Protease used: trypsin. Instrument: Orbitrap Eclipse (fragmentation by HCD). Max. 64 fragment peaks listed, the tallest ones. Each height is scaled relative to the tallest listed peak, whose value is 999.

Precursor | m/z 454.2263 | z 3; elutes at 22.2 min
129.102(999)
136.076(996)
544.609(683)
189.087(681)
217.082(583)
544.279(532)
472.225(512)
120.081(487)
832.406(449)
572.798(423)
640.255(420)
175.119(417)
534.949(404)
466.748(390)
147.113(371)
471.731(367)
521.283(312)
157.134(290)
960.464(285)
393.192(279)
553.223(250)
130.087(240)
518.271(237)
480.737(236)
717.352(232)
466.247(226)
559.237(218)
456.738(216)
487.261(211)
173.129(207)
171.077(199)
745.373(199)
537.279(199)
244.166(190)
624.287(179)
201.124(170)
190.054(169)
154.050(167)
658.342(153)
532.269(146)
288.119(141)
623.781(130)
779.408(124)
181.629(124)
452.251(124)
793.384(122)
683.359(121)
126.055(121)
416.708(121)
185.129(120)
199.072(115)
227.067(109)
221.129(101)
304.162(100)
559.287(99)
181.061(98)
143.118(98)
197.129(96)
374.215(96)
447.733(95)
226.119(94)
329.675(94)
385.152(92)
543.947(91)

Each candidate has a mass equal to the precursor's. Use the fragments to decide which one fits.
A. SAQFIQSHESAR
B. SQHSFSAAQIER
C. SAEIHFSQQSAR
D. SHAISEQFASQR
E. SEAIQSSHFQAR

Answer: E (SEAIQSSHFQAR). Matched fragment ions of the b and y series: 1 for A, 2 for B, 5 for C, 1 for D and 14 for E.

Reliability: 0.99
Fragment matches: 120.08 imm(F), 175.12 y1, 189.09 a2, 199.07 b2-H2O, 217.08 b2, 288.12 b3, 329.68 y5^2, 374.22 y3, 416.71 y7^2, 471.73 y8-H2O^2, 472.23 y8-NH3^2, 480.74 y8^2, 521.28 y4, 537.28 y9^2, 572.80 y10^2, 658.34 y5, 745.37 y6, 832.41 y7, 960.46 y8
Probably co-isolated: DKEDAYSC[Carbamidomethyl]SMR (3+), giving 393.19 y3, 553.22 y4, 559.24 b5, 640.26 y5